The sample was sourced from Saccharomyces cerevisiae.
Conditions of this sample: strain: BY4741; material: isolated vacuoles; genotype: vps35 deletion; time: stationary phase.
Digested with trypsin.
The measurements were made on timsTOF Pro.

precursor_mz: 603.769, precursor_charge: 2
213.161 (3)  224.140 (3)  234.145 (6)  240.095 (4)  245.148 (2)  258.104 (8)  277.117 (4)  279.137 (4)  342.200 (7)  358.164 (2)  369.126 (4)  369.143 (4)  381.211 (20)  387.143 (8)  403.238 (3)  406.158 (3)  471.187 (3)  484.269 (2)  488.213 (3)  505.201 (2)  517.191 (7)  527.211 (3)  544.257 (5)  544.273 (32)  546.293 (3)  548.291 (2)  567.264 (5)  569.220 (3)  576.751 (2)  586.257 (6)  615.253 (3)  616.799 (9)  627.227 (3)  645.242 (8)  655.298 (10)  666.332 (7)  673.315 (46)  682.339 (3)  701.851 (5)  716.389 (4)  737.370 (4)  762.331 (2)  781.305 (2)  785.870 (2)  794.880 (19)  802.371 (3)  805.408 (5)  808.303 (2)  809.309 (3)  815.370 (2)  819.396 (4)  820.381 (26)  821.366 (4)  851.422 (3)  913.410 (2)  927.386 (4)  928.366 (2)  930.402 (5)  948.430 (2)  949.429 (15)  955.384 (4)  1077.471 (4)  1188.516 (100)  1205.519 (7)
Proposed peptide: QEEFEYFSK - 0.99
Formula: C56H75N11O19
Theoretical neutral mass: 1205.5241 Da
Matched intensity: 42%
Backbone bonds with an ion: 6 of 8
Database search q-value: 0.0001
Protein: Actin-related protein 5 (ARP5, P53946)
Position in protein: 324-332
Organism: Saccharomyces cerevisiae
Residues whose order the peaks leave open: Q1-E2, S8-K9
Interpreted peaks: 673.315 (y5+) | 544.273 (y4+) | 820.381 (y6+) | 381.211 (y3+) | 949.429 (y7+) | 655.298 (y5-H2O+) | 258.104 (b2+) | 645.242 (b5-H2O+) | 517.191 (b4-NH3+) | 234.145 (y2+) | 277.117 (EF internal) | 240.095 (b2-H2O+) | 955.384 (b7-H2O+) | 802.371 (y6-H2O+) | 527.211 (EYFS internal) | 569.220 (EFEY internal) | 406.158 (EEF internal) | 808.303 (b6-H2O+)